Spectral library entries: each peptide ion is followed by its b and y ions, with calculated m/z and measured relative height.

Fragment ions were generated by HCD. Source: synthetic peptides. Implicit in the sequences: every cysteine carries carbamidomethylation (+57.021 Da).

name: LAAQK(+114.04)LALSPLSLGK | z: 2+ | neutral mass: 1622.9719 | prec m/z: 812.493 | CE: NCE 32
m/z        Relative % label
147.11     7          y1
185.13     27         b2
204.13     33         y2
256.17     10         b3
317.22     20         y3
384.22     12         b4
404.25     32         y4
517.33     3          y5
614.39     78         y6
620.88     9          y11++
626.36     28         b5
684.91     6          y12++
701.42     71         y7
720.43     9          y13++
739.45     18         b6
810.48     13         b7
814.50     44         y8
885.54     100        y9
923.57     7          b8
998.62     79         y10
1010.60    9          b9
1240.76    33         y11
1307.77    3          b12
1368.82    3          y12
1439.86    3          y13

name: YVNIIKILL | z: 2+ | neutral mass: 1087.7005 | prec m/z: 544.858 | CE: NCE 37
m/z        Relative % label
132.10     31         y1
245.19     30         y2
263.14     80         b2
358.27     4          y3
377.18     100        b3
486.36     55         y4
490.27     36         b4
599.45     29         y5
603.35     12         b5
712.53     3          y6
731.45     3          b6
826.58     9          y7
844.53     16         b7
957.61     2          b8

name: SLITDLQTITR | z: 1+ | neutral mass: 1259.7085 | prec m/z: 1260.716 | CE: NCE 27
m/z        Relative % label
175.12     10         y1
490.30     3          y4
530.28     6          b5
643.37     7          b6
731.44     100        y6
872.47     5          b8
985.56     4          b9

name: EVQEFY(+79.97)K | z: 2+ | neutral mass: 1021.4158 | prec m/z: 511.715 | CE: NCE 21
m/z        Relative % label
147.11     8          y1
229.12     29         b2
357.18     9          b3
390.14     45         y2
397.66     100        y5++
447.19     8          y6++
486.22     4          b4
537.21     98         y3
666.25     96         y4
794.31     42         y5
893.38     1          y6

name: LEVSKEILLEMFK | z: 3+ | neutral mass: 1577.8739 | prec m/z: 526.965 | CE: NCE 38
m/z        Relative % label
147.11     49         y1
243.13     100        b2
279.17     36         b5++
294.18     66         y2
342.20     9          b3
425.22     44         y3
429.23     4          b4
554.26     43         y4
557.33     15         b5
575.83     13         y9++
619.35     10         y10++
667.35     67         y5
668.88     4          y11++
686.37     30         b6
733.40     4          y12++
780.43     45         y6
799.46     19         b7
893.52     35         y7
912.54     12         b8
1022.56    43         y8
1150.65    4          y9
1237.69    10         y10

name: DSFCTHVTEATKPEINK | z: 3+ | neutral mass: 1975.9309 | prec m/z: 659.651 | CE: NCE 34
m/z        Relative % label
147.11     50         y1
203.07     18         b2
261.16     31         y2
300.67     8          y5++
350.13     4          b3
374.24     22         y3
450.76     7          y8++
503.28     6          y4
565.81     5          y10++
600.34     100        y5
683.87     23         y12++
734.39     17         y13++
748.27     14         b6
814.41     31         y14++
829.48     17         y7
847.34     16         b7
887.94     14         y15++
900.51     14         y8
948.39     12         b8
1077.43    8          b9
1130.61    22         y10
1148.47    9          b10
1229.67    8          y11